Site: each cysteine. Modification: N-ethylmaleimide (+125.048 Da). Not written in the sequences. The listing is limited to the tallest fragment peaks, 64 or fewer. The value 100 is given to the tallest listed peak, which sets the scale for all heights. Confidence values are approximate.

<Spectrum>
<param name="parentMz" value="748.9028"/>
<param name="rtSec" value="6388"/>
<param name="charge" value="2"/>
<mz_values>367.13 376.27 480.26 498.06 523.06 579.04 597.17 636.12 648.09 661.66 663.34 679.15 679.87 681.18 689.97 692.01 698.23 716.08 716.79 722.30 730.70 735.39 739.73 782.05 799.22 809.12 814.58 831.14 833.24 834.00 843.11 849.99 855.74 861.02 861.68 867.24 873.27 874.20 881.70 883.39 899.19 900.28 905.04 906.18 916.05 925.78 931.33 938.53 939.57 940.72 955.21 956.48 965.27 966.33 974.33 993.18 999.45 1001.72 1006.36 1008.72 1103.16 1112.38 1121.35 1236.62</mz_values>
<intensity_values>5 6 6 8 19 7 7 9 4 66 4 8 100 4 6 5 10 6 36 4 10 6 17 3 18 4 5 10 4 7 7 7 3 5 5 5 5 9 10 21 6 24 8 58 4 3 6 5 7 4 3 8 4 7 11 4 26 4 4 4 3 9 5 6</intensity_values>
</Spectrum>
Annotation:
661.66	y11²⁺
999.45	y8
900.28	y7
523.06	y4
799.22	y6
739.73	precursor-H2O²⁺
974.33	b9
698.23	b7
636.12	y5
1112.38	y9
498.06	b5
956.48	b9-H2O
597.17	b6
480.26	b5-H2O
1236.62	b11
367.13	b4-H2O
What it could be:
1. SSPILVTYLFDNK, probability 99%
Molecular formula: C70H109N15O21
Calculated mass: 1495.7922 Da
Precursor error: -0.8 ppm
Explained intensity: 35%
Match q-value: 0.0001
Residues the ladder does not order: P3-I4, F10-D11, N12-K13

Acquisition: The peptides result from digestion with trypsin. Recorded with CID fragmentation (instrument: Orbitrap Fusion Lumos). Fragment masses are of low resolution, good to about 0.5 m/z.